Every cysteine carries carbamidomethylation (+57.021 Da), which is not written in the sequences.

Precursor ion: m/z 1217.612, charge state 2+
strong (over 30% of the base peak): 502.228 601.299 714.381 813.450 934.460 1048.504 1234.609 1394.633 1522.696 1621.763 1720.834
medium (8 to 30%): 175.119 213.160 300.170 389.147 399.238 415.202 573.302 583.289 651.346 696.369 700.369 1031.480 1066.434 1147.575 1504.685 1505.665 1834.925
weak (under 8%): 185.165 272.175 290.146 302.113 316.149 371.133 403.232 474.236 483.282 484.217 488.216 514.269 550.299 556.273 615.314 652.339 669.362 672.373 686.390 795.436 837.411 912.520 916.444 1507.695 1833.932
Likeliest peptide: VLSDWLVVQCSVNPGETFLDR
Reliability: 0.99
Modifications: only the fixed ones; Chemical formula: C108H168N28O34S; Monoisotopic mass: 2433.1998 Da; Intensity explained: 87%; Backbone bonds with an ion: 16 of 20; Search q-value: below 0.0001; Residues the ladder does not order: V1-L2, S3-W5, G15-E16
Peak identities:
m/z 934.46: y8
m/z 1621.76: y14
m/z 1522.70: y13
m/z 1394.63: y12
m/z 1048.50: y9
m/z 601.30: b5
m/z 1720.83: y15
m/z 714.38: b6
m/z 502.23: int. LSDW
m/z 1234.61: y11
m/z 813.45: b7
m/z 1505.67: y13-NH3
m/z 651.35: y5
m/z 389.15: int. SDW
m/z 175.12: y1
m/z 300.17: int. WL
m/z 696.37: b6-H2O
m/z 573.30: a5
m/z 1147.58: y10
m/z 1504.69: y13-H2O
m/z 1031.48: y9-NH3
m/z 213.16: b2
m/z 399.24: int. WLV
m/z 583.29: b5-H2O
m/z 686.39: a6
m/z 1833.93: y16
m/z 403.23: y3
m/z 514.27: int. DWLV
m/z 290.15: y2
m/z 837.41: y7
m/z 912.52: b8
m/z 272.18: int. WL-CO
m/z 795.44: b7-H2O
m/z 550.30: y4
m/z 316.15: int. LSD
m/z 916.44: y8-H2O
m/z 185.17: a2
m/z 371.13: int. SDW-H2O
m/z 302.11: int. DW

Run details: enzyme=trypsin. Instrument: Q Exactive HF; fragmentation: HCD.